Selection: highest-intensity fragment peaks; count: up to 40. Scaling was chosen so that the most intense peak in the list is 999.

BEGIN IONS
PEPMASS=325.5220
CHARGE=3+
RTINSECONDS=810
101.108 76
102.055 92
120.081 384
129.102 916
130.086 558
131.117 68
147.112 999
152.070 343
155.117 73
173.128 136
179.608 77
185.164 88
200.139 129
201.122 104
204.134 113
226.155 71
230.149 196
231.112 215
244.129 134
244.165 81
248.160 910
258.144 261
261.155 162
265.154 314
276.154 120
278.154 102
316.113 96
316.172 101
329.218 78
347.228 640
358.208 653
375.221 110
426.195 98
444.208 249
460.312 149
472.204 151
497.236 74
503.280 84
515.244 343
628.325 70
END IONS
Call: AKEDALVTK (0.99)
Modifications: none | Calculated monoisotopic mass: 973.5444 Da | Precursor mass error: -0.2 ppm | Intensity explained: 64% | Backbone bonds with an ion: 6 of 8 | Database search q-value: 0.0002 | Organism: Marchantia polymorpha | Measured neutral mass: 973.544 Da | Order not shown by the fragments: A1-K2, E3-D4
Matched peaks: 147.112 y1; 248.160 y2; 347.228 y3; 460.312 y4; 200.139 b2; 444.208 b4; 515.244 b5; 628.325 b6; 129.102 y1-18; 130.086 y1-17; 230.149 y2-18; 329.218 y3-18; 426.195 b4-18; 497.236 b5-18; 173.128 int(VT-28); 201.122 int(VT); 258.144 int(KE); 316.113 int(EDA); 101.108 K immonium; 102.055 E immonium

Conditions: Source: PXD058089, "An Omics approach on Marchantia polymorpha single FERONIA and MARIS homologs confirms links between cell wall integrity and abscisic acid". The sample was taken from Marchantia polymorpha. Sample conditions: run type: fraction series; material: thallus with rhizoids; pooled conditions: Tak-1, Tak-2, Mpfer-1, Mpmri-1; extract: strong cation exchange fractionation; fraction: SCX fraction 5. The protein sample was treated with trypsin for digestion. MS/MS on Q Exactive Plus, fragmentation by HCD.